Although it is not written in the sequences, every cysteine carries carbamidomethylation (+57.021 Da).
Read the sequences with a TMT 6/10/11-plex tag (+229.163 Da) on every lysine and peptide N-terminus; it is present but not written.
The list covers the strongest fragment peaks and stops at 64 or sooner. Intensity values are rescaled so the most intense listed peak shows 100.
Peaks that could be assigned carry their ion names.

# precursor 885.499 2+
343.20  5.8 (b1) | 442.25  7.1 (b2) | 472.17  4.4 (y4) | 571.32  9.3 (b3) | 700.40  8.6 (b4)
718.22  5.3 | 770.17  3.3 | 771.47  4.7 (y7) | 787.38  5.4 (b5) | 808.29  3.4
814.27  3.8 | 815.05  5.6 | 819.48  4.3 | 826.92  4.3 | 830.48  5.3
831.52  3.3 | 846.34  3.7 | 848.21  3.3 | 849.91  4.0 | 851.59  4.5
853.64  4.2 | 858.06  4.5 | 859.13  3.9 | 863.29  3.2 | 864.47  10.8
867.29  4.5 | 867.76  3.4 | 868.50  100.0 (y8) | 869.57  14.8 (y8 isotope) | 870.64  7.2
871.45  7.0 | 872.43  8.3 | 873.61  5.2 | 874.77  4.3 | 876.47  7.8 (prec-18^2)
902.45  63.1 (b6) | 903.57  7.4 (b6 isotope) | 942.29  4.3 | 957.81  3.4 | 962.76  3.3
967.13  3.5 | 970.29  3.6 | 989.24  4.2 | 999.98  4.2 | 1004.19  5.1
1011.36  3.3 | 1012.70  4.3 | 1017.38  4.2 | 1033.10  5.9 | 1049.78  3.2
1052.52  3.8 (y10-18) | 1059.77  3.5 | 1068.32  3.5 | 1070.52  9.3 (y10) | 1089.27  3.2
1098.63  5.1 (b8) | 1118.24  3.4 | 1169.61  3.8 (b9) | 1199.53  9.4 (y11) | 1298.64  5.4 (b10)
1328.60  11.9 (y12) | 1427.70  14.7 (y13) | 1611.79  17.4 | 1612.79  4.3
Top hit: LVEESDPVAELALR (very high)
Intensity explained: 59%; Protein match: Fructokinase (mak, P23917); Residues whose order the peaks leave open: L11-R14

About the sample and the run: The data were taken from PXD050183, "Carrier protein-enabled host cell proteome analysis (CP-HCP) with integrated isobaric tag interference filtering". The sample derives from Escherichia coli. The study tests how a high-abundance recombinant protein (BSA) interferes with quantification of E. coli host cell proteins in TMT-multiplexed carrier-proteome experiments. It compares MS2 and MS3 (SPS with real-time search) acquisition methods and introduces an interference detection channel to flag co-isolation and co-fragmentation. Experimental condition: strain: DH5-alpha; material: cell lysate digest; medium: LB broth. Protease: trypsin. Precursors were fragmented using CID; instrument: Orbitrap Fusion. Low-resolution MS/MS; allow 0.5 m/z on fragment masses.